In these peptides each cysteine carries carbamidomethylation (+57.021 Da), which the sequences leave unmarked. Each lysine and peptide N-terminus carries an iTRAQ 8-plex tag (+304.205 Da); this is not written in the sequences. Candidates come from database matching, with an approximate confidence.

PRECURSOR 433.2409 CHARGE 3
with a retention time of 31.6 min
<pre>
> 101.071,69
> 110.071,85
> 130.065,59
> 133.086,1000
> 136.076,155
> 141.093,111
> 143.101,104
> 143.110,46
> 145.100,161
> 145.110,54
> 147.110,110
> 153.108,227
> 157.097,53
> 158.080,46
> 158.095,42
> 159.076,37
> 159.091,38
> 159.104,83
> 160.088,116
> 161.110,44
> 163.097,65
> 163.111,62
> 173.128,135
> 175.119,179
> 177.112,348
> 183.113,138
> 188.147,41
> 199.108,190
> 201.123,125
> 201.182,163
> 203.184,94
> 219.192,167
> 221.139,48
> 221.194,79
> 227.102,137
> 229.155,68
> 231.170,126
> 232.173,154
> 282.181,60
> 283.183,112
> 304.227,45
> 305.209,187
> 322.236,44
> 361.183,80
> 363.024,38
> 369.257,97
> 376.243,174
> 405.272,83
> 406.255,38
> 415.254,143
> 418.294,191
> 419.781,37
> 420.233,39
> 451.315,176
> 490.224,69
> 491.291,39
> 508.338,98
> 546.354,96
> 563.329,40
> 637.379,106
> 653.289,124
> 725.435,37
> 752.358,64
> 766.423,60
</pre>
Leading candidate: IQVYEGER (high, 90%)
Modified residues: only the fixed ones | Elemental formula: C50[13C]7H92N15[15N]O18 | Monoisotopic mass: 1296.6981 Da | Precursor mass error: +2.2 ppm | Measured neutral mass: 1296.701 Da
Peaks accounted for: [(101.071, "imm. Q"), (136.076, "imm. Y"), (158.095, "y1-NH3"), (175.119, "y1"), (361.183, "y3"), (418.294, "b1"), (490.224, "y4"), (546.354, "b2"), (653.289, "y5"), (752.358, "y6")]

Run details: The sample originates from Penaeus vannamei. Sample conditions: material: hepatopancreas; treatment: white spot syndrome virus infection; time: 12 h post infection. Proteins were digested with trypsin. Mass spectrometer: Q Exactive HF.